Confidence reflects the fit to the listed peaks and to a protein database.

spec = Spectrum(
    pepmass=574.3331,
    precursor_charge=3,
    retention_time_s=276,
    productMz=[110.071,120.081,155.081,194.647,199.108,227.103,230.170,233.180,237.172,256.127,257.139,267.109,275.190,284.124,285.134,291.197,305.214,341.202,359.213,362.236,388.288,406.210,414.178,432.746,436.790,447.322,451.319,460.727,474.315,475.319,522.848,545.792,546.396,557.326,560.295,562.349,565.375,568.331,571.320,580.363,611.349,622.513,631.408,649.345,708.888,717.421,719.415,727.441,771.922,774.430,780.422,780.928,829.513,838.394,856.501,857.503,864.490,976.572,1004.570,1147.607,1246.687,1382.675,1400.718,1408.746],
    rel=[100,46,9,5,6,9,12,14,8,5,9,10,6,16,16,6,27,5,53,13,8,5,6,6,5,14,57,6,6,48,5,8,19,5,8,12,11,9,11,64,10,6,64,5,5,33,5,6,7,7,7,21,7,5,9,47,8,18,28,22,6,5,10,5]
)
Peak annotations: 110.071 Imm-H, 120.081 Imm-F, 155.081 GP internal, 199.108 PE-CO internal, 227.103 PE internal, 257.139 FH-CO internal, 267.109 HE internal, 284.124 GPE internal, 285.134 FH internal, 305.214 cleaved tag, 359.213 y3 2+, 362.236 b1, 414.178 EFH internal, 432.746 y4 2+, 447.322 a2, 451.319 y1, 475.319 b2, 545.792 y6 2+, 546.396 a3, 562.349 y2-H2O, 568.331 prec-H2O 3+, 571.320 b8 2+, 580.363 y2, 631.408 b4, 717.421 y3, 829.513 a6, 857.503 b6, 864.490 y4, 976.572 a7, 1004.570 b7, 1147.607 y7, 1246.687 y8
First choice: [TMTpro]-GLVGPEFHEK[TMTpro] (0.99)
Mods: a TMTpro tag on the N-terminus and a TMTpro tag on K10; Formula: C67[13C]14H127N15[15N]4O21; Calculated monoisotopic mass: 1719.9805 Da; Error: -1.8 ppm; Taxon: Homo sapiens; Order taken from the database: P5-E6

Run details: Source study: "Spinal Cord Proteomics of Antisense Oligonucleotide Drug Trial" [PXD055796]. The specimen is from Homo sapiens. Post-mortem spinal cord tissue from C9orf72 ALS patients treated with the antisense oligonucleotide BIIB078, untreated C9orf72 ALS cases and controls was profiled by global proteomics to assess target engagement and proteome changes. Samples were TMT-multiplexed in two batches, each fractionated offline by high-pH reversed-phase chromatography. Sample conditions: run type: fraction series; material: spinal cord tissue; extract: high-pH reversed-phase peptide fraction; fraction: 86. The peptides result from digestion with trypsin. The mass spectrometer used was Orbitrap Astral, with HCD as the fragmentation method.